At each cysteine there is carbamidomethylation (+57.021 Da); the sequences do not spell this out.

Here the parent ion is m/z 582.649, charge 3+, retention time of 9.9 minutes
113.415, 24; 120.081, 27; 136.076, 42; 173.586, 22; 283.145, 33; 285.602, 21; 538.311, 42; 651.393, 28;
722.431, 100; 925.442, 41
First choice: RPGQVLAVGETEHPQK
Confidence: strong
Close rivals: none close
PTMs: none
Share of listed intensity explained: 56%
Backbone bonds with an ion: 4 of 15
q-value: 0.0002
Protein: Solute carrier family 38 member 10 (Slc38a10, Q5I012)
Precursor neutral mass: 1744.925 Da
Residues the ladder does not order: R1-V5, G9-K16
Peak annotations: 538.31: b5+; 651.39: b6+; 722.43: b7+; 925.44: y8+

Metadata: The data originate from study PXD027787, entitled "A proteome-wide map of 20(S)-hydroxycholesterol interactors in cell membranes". In terms of species, the sample is from Mus musculus. Sample conditions: strain: NIH3T3; material: cell lysate; extract: biotinylated 20(S)-hydroxycholesterol probe pulldown. Proteins were subjected to digestion with trypsin. Frag. method: HCD.